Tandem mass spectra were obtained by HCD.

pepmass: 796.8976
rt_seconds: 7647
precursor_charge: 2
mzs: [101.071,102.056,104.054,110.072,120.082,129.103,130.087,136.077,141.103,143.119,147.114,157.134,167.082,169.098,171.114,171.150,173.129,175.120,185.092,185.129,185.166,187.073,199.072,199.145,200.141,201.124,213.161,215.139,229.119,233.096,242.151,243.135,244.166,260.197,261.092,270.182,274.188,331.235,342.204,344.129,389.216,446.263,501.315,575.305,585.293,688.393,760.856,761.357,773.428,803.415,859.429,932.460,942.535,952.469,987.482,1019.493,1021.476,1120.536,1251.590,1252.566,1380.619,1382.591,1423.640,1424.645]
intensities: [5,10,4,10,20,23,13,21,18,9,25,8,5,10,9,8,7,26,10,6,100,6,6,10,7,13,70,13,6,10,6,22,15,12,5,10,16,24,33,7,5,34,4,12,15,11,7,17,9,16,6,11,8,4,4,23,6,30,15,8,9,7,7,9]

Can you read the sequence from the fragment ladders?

A neutral mass of 1591.781 Da follows from the precursor at m/z 796.8976 with charge 2+.

y series (read from the C-terminus; start 19.018, water plus a proton):
y1 147.114: +128.096 = K
y2 260.197: +113.083 = L/I
y3 331.235: +71.038 = A
y4 446.263: +115.028 = a gap consistent with D
y5 575.305: +129.042 = E
y6 688.393: +113.088 = L/I
y7 803.415: +115.022 = D
y8 932.460: +129.045 = E
y9 1019.493: +87.033 = S
y10 1120.536: +101.043 = T
y11 1251.590: +131.054 = M
y12 1380.619: +129.029 = E
Subtract the last y ion from the whole peptide (MH+): 212.17 = a gap, perhaps L/I + V

The b series goes from the N-terminus, and its starting value is a proton (1.007):
b2 213.161: +212.154 = a gap, perhaps L/I + V
b3 342.204: +129.043 = E

From these steps alone: <gap 212.154>EMTSEDLE<gap 115.028>ALK. L is written for L/I.

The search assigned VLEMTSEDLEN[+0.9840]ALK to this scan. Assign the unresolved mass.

Gap 212.154 -> VL (212.152)
Gap 115.028 -> N[+0.9840] (115.027)
Whole peptide: calculated 1591.765 Da, measured 1591.781.

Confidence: firm, 99%
Fragment ions: 147.11 [y1] | 260.20 [y2] | 331.24 [y3] | 446.26 [y4] | 575.31 [y5] | 688.39 [y6] | 803.42 [y7] | 932.46 [y8] | 1019.49 [y9] | 1120.54 [y10] | 1251.59 [y11] | 1380.62 [y12] | 213.16 [b2] | 342.20 [b3] | 129.10 [y1-H2O] | 130.09 [y1-NH3] | 185.17 [a2] | 157.13 [AL-CO internal] | 185.13 [AL internal] | 187.07 [N[+0.9840]A internal] | 201.12 [DL-CO internal] | 215.14 [LE-CO internal] | 229.12 [DL internal] | 233.10 [MT internal] | 243.14 [LE internal] | 261.09 [EM internal] | 102.06 [immonium E] | 104.05 [immonium M]